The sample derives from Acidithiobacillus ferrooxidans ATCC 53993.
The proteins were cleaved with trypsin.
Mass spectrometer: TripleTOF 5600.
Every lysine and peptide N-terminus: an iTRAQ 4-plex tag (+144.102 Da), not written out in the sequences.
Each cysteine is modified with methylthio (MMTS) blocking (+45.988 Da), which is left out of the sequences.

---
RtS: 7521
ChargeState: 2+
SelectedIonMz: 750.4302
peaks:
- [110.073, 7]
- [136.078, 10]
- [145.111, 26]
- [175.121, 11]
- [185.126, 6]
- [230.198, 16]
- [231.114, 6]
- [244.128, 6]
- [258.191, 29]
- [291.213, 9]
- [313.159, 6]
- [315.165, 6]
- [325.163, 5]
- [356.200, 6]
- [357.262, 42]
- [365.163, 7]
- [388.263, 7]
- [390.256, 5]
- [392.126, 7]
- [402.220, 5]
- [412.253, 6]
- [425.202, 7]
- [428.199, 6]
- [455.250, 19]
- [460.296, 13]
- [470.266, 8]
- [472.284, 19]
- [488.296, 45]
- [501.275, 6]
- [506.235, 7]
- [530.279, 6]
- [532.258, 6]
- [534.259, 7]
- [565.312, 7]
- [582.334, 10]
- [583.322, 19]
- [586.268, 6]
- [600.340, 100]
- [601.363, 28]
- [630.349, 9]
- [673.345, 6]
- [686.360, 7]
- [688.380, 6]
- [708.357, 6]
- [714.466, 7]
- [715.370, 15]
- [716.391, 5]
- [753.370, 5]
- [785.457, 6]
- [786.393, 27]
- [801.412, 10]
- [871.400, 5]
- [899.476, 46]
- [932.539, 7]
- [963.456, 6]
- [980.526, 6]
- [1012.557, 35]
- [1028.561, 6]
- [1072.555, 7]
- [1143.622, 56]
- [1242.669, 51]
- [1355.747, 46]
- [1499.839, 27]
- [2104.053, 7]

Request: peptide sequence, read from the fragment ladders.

The 2+ precursor at m/z 750.4302 corresponds to a neutral mass of 1498.846 Da.

The y series is read from the C-terminus and starts from water plus a proton (19.018):
y1 175.121: +156.103 = R
y? 472.284: +297.163 = a gap, not read here
y? 600.340: +128.056 = Q
y? 715.370: +115.030 = D
y? 786.393: +71.023 = A
y? 899.476: +113.083 = L/I
y? 1012.557: +113.081 = L/I
y? 1242.669: +230.112 = possibly M + V (order not shown)
From the end of the y ladder to the whole peptide (MH+): 257.18 = L/I with the terminal +144.10

Series: b; read from: N-terminus; start: a proton (1.007):
b1 258.191: +257.184 = L/I with the terminal +144.10
b2 357.262: +99.071 = V
b3 488.296: +131.034 = M
b5 714.466: +226.170 = a mass that would fit L/I + L/I

The steps fix LVMLLADQ[297.163]R, where a mass stands for residues that they leave open. Leu and Ile weigh the same, so both are written L.

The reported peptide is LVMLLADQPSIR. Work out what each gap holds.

297.163 = PSI (calculated 297.169)
The peptide's calculated mass is 1498.866 Da.

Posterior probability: 99%
Annotation: 600.340 is y5, 1143.622 is y10, 1242.669 is y11, 899.476 is y8, 488.296 is b3, 357.262 is b2, 1012.557 is y9, 258.191 is b1, 786.393 is y7, 583.322 is y5-NH3, 472.284 is y4, 455.250 is y4-NH3, 230.198 is a1, 715.370 is y6, 460.296 is a3, 175.121 is y1, 582.334 is y5-H2O, 714.466 is b5, 231.114 is int(VM), 185.126 is int(LA)